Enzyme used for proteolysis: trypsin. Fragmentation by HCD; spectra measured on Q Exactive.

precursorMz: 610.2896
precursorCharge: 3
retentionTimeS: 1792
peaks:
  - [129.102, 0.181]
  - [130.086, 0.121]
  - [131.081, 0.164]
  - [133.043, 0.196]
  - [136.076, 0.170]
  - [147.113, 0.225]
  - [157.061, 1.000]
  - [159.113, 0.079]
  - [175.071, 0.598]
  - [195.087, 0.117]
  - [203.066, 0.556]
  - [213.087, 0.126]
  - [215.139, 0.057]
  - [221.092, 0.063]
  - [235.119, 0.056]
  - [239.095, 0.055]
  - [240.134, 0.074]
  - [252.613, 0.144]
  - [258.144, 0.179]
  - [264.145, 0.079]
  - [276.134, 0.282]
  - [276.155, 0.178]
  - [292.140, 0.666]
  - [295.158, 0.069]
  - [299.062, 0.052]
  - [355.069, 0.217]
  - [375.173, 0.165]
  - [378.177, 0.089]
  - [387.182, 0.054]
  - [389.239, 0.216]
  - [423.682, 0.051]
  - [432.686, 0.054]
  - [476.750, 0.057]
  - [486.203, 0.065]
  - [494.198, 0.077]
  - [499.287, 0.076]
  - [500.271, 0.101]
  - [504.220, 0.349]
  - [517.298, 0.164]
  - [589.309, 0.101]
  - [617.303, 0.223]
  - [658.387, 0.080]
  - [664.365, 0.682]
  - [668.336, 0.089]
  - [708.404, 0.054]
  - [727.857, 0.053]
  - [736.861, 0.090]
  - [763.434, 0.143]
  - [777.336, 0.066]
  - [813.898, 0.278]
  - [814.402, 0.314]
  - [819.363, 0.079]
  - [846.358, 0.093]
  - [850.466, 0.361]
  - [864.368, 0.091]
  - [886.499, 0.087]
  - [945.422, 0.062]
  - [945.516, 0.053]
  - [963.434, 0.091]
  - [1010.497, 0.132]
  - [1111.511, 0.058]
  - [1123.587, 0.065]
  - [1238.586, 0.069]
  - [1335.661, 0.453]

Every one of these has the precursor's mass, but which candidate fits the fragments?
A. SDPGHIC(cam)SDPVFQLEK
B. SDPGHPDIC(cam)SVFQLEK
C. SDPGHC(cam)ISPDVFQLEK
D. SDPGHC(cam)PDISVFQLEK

Best fit: B
Ion matches (b and y): 12 for A, 16 for B, 12 for C and 13 for D.

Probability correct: 99%
Identified fragments:
147.113: y1
276.155: y2
389.239: y3
517.298: y4
664.365: y5
763.434: y6
850.466: y7
1010.497: y8
1123.587: y9
1335.661: y11
668.336: y11^2
736.861: y12^2
813.898: y14^2
203.066: b2
494.198: b5
819.363: b8
129.102: y1-H2O
130.086: y1-NH3
258.144: y2-H2O
499.287: y4-H2O
500.271: y4-NH3
727.857: y12-H2O^2
175.071: a2
195.087: internal-GH
213.087: internal-DP
235.119: internal-HP
276.134: internal-FQ
292.140: internal-PGH
486.203: internal-PDIC(cam)
504.220: internal-PGHPD
617.303: internal-PGHPDI
133.043: C(cam) immonium
814.402: y14^2 iso1